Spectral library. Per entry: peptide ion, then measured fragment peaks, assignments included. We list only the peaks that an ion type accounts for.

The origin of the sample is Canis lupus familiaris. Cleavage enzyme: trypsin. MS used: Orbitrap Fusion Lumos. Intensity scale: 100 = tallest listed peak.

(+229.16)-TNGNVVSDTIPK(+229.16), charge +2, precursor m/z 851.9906
230.170 40 cleaved tag
303.221 5 a(1)
331.218 9 b(1)
376.276 9 y(1)
445.259 7 b(2)
473.329 100 y(2)
502.280 6 b(3)
588.331 8 a(4)
616.326 36 b(4)
687.396 8 a(5)
687.458 8 y(4)
715.394 25 b(5)
814.462 22 b(6)
889.517 6 y(6)
901.493 6 b(7)
988.591 7 y(7)
1016.521 37 b(8)
1099.562 7 b(9)-H2O
1117.566 24 b(9)
1212.645 8 b(10)-H2O
1230.655 15 b(10)
Assignment confidence: 99%

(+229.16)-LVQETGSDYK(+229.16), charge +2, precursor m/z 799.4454
230.170 100 cleaved tag
315.259 28 a(1)
343.254 47 b(1)
376.276 28 y(1)
414.326 6 a(2)
442.322 35 b(2)
539.339 55 y(2)
542.388 7 a(3)
570.381 17 b(3)
654.367 10 y(3)
671.431 8 a(4)
699.423 19 b(4)
790.439 6 precursor-H2O++
899.467 19 y(6)
944.528 6 b(7)
1028.509 15 y(7)
1059.553 32 b(8)
1139.551 9 y(8)-NH3
1156.564 11 y(8)
1222.607 11 b(9)
1255.634 18 y(9)
Assignment confidence: 99%

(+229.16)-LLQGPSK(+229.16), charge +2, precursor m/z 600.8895
230.170 100 cleaved tag
315.260 34 a(1)
343.255 60 b(1)
376.276 17 y(1)
428.343 8 a(2)
456.340 47 b(2)
463.309 3 y(2)
556.403 10 a(3)
560.362 32 y(3)
584.398 40 b(3)
617.384 70 y(4)
641.419 15 b(4)
727.430 8 y(5)-H2O
728.416 21 y(5)-NH3
745.443 29 y(5)
797.509 3 a(6)
825.505 4 b(6)
858.527 44 y(6)
Assignment confidence: 99%